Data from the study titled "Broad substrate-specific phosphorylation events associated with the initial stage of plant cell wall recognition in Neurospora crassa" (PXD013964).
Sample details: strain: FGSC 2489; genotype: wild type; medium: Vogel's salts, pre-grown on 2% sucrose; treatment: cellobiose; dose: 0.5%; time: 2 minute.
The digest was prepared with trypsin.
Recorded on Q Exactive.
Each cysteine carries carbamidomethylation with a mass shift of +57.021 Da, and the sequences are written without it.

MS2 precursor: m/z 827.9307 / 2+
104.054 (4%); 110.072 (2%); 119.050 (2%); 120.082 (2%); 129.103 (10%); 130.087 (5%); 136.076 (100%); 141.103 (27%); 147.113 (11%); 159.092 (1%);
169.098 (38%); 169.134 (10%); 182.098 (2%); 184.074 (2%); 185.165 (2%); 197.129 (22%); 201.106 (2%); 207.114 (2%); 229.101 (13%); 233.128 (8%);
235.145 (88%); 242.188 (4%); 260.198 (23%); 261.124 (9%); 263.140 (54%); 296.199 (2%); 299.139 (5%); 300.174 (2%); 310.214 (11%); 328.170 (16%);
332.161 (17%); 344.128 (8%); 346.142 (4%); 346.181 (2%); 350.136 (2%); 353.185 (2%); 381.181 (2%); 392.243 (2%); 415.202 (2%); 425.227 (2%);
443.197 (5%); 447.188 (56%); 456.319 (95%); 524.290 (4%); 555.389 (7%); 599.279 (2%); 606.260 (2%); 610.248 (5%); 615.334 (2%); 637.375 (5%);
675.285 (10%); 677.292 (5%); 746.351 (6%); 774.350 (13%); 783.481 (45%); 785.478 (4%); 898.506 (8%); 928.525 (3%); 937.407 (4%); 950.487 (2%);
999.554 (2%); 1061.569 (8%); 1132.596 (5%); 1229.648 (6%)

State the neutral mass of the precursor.
From (m/z − 1.00728) × 2 we get 1653.847 Da.

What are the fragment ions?
- y1 +K, 147.113
- y2 +I, 260.198
- y4 +PV, 456.319
- y5 +V, 555.389
- y7 +PM, 783.481
- y7++, 392.243
- y8 +D, 898.506
- y9 +Y, 1061.569
- y10 +A, 1132.596
- y11 +P, 1229.648
- y11++, 615.334
- b2 +VY, 263.140
- y1-H2O, 129.103
- y1-NH3, 130.087
- y2-H2O, 242.188
- a2, 235.145
- int(PA-CO), 141.103
- int(PA), 169.098
- int(VP-CO), 169.134
- int(VP), 197.129
- int(PM-CO), 201.106
- int(PM), 229.101
- int(YP-CO), 233.128
- int(YP), 261.124
- int(VPV), 296.199
- int(PVI), 310.214
- int(PMV), 328.170
- int(YPA), 332.161
- int(DPM), 344.128
- int(AYD), 350.136
- int(DPMV), 443.197
- int(PAYD), 447.188
- int(PMVPV), 524.290
- int(PMVPVI), 637.375
- int(PAYDPM), 675.285
- immonium M, 104.054
- immonium Y, 136.076

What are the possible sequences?
* VYYPAYDPMVPVIK (99%)

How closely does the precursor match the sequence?
The theoretical m/z is 827.9311, which gives an error of -0.5 ppm.

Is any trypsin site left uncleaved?
Zero.